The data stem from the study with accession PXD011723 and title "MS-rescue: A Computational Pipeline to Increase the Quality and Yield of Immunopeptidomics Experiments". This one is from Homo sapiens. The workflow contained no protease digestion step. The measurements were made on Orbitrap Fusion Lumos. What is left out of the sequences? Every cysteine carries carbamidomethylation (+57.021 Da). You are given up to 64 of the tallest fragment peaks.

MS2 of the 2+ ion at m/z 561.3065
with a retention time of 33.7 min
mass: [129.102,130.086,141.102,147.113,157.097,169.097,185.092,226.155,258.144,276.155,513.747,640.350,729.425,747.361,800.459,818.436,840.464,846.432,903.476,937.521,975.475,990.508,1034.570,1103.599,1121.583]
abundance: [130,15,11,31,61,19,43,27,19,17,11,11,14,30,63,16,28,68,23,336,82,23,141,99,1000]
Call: SPPSLQRHSL - 0.99
Formula: C48H80N16O15
Mass error: -0.4 ppm
Cleavages seen: 6 of 9
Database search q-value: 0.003
Source protein: Vascular endothelial growth factor receptor 3 (FLT4, P35916)
Species: Homo sapiens
Observed mass: 1120.598 Da
Order not shown by the fragments: S4-L5, Q6-H8
What each peak is:
157.097 a2
185.092 b2
640.350 y5
840.464 y7
903.476 b8
937.521 y8
990.508 b9
1034.570 y9